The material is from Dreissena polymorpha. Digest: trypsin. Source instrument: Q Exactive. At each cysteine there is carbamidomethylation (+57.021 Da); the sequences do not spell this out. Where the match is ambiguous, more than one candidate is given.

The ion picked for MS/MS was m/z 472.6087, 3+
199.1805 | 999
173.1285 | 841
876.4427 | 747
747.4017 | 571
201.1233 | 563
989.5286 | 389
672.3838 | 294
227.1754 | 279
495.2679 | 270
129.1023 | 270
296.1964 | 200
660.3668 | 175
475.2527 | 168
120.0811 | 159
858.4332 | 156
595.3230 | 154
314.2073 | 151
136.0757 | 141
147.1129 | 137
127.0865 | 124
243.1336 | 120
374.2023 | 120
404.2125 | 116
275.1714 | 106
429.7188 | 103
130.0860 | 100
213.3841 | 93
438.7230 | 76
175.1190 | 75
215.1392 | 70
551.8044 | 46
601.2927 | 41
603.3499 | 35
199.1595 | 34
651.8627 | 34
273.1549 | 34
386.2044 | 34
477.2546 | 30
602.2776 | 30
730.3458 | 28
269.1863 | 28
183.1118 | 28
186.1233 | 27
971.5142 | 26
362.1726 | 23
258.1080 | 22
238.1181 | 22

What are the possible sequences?
ILSLIESGKAEGAK, firm, 99%

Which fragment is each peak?
mz,ion
129.1023,y1-18
130.0860,y1-17
147.1129,y1
186.1233,GK internal
199.1805,a2
201.1233,y2-17
215.1392,IE-28 internal
227.1754,b2
243.1336,IE internal
258.1080,AEG internal
273.1549,SGK internal
275.1714,y3
296.1964,b3-18
314.2073,b3
374.2023,y8^2+
386.2044,y4-18
404.2125,y4
429.7188,y9-18^2+
438.7230,y9^2+
475.2527,y5
495.2679,y10^2+
551.8044,y11^2+
595.3230,y12^2+
603.3499,y6
651.8627,y13^2+
660.3668,y7
747.4017,y8
858.4332,y9-18
876.4427,y9
971.5142,y10-18
989.5286,y10

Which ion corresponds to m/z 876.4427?
The peak at m/z 876.4427 comes from y9, that is, the last 9 residues (ESGKAEGAK), charge 1+.

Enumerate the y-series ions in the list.
y1, y3, y4, y5, y6, y7, y8, y9, y10, y11, y12 and y13.